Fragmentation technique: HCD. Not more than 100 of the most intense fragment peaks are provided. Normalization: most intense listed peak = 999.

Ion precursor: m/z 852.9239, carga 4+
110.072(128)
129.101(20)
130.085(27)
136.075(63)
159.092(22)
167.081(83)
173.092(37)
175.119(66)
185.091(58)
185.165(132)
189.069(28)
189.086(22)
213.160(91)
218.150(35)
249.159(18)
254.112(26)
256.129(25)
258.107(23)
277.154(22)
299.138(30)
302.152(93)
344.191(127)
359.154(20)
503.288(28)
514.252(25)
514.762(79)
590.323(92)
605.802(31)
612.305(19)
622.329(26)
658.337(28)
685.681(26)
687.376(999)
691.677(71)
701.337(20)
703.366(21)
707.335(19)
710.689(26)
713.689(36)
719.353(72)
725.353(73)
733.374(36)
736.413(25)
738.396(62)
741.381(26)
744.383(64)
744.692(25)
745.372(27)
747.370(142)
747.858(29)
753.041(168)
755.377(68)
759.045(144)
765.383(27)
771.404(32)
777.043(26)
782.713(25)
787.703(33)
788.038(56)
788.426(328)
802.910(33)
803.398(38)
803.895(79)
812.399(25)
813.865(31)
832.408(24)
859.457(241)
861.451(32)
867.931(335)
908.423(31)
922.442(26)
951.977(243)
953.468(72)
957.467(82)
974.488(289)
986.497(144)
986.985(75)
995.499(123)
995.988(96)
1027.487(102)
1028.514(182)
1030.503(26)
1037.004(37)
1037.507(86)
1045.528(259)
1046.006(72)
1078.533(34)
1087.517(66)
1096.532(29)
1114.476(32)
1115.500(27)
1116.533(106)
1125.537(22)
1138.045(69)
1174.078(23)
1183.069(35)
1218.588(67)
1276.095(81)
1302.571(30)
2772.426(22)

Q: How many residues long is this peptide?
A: 36 amino acid residues.

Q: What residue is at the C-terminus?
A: Arginine (R)

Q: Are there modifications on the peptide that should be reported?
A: No, none to report.

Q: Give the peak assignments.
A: 687.376 y7 | 867.931 b18^2 | 788.426 y8 | 974.488 y10 | 1045.528 y11 | 951.977 b20^2 | 859.457 y9 | 1028.514 b10 | 986.497 b21-H2O^2 | 747.370 b15^2 | 185.165 a2 | 110.072 imm(H) | 344.191 y7^2 | 995.499 b21^2 | 590.323 y6 | 213.160 b2 | 1037.507 b22-NH3^2 | 167.081 PS-H2O internal | 957.467 b9 | 803.895 b16^2 | 514.762 b10^2 | 986.985 b21-NH3^2 | 1046.006 b22^2 | 1138.045 b24-H2O^2 | 1087.517 b23-H2O^2 | 175.119 y1 | 185.091 PS internal | 173.092 TA internal | 1037.004 b22-H2O^2 | 771.404 y8-NH3 | 1096.532 b23^2 | 503.288 y5 | 745.372 y16-NH3^2 | 812.399 b26^3 | 514.252 y11-H2O^2 | 256.129 PAS internal | 832.408 b17^2 | 1174.078 b25-NH3^2 | 258.107 AAD internal | 189.086 ST internal | 359.154 TAAD internal

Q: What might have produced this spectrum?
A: VLSDSRPAMAPGSSHLGAPASTTTAADATPSGSLAR
Match confidence: 99%

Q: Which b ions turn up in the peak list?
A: b2, b9, b10, b15, b16, b17, b18, b20, b21, b22, b23 and b26.

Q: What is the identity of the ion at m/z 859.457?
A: The ion observed at m/z 859.457 is y9. It represents the last 9 residues (ATPSGSLAR), charge 1+.

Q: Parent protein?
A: Coronin-1B (CORO1B, Q9BR76), residues 411 to 446.